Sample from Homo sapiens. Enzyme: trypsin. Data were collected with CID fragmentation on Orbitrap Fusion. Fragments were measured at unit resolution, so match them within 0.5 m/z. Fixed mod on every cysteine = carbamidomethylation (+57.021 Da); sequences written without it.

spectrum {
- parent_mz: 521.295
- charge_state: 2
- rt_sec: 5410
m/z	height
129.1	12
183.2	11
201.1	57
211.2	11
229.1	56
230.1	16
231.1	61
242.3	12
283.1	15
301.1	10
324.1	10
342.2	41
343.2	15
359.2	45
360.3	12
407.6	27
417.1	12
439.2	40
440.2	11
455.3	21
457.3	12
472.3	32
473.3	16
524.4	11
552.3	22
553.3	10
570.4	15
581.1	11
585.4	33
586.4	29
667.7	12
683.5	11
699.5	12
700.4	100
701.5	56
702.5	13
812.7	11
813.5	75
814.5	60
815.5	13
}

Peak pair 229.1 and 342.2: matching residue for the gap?
Observed 113.1, residue mass 113.1, matched to leucine or isoleucine (L/I).

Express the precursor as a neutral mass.
Computed: 1040.575 Da. Method: (m/z − 1.00728) × 2.

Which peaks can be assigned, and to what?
{"y2+ +PD": 231.1, "y3+ +K": 359.2, "y4+ +L": 472.3, "y5+ +L": 585.4, "y6+ +D": 700.4, "y7+ +I": 813.5, "b2+ +EV": 229.1, "b3+ +I": 342.2, "b4+ +D": 457.3, "b5+ +L": 570.4, "b6+ +L": 683.5, "y4-NH3+": 455.3, "b2-H2O+": 211.2, "b3-H2O+": 324.1, "b4-H2O+": 439.2, "b5-H2O+": 552.3, "a2+": 201.1, "y3+ isotope": 360.3, "b4-H2O+ isotope": 440.2, "b5-H2O+ isotope": 553.3, "y6+ isotope": 701.5}

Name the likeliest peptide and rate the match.
  EVIDLLKPD (99%)

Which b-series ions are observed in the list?
b2, b3, b4, b5 and b6.

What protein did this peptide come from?
Kinectin (KTN1, Q86UP2), residues 250 to 258.

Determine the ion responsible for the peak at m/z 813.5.
You are looking at y7+ at m/z 813.5, which corresponds to the last 7 residues (IDLLKPD), charge 1+.